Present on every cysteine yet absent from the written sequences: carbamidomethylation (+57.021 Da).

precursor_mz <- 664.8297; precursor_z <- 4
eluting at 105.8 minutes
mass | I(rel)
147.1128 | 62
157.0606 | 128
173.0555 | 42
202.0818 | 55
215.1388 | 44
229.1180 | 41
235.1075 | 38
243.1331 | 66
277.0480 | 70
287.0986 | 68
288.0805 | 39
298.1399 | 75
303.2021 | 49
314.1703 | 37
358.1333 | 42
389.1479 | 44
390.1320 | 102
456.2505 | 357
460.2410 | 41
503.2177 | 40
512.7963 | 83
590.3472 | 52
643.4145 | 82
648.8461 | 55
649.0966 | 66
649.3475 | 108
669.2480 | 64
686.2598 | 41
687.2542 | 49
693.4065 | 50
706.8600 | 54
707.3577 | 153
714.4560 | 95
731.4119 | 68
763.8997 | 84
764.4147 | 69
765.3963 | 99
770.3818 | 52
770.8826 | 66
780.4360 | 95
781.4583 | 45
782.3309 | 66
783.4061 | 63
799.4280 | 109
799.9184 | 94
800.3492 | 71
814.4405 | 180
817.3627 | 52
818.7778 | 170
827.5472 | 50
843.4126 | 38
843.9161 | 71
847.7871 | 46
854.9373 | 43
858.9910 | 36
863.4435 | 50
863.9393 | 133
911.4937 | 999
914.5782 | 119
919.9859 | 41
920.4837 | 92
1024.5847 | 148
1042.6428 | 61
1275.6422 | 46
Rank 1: DGN(deam)ASGTTLLEALDCILPPTRPTDK, probability 0.50; alternatively DGNASGTTLLEALDCILPPTRPTDK picked at isotope +1, probability 0.40
A deamidated peptide is hard to tell from a heavier isotope of the unmodified one.
Measured neutral mass: 2655.290 Da
What each peak is under the best match: 147.1128 (y1), 173.0555 (b2), 215.1388 (int(TL)), 229.1180 (int(LD)), 243.1331 (int(LE)), 288.0805 (b3), 314.1703 (int(LEA)), 389.1479 (int(LDC)), 456.2505 (y8++), 460.2410 (y4), 512.7963 (y9++), 649.3475 (y11++), 687.2542 (b8-H2O), 706.8600 (y12++), 814.4405 (y7), 854.9373 (y15-NH3++), 863.4435 (y15++), 911.4937 (y8), 919.9859 (y16++), 1024.5847 (y9)

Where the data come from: The sample comes from Homo sapiens. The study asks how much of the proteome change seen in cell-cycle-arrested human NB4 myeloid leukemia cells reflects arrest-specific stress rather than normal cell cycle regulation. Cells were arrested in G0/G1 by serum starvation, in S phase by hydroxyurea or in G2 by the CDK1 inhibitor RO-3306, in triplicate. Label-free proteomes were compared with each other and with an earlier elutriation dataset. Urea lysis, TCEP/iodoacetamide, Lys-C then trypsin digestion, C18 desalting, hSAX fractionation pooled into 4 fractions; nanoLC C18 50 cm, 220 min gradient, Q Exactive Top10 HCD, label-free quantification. Experimental condition: strain: NB4; material: cells; medium: RPMI-1640; method: label-free nanoLC-MS/MS, Q Exactive, Top10 HCD. The proteins were cleaved with trypsin. The data were collected using HCD fragmentation.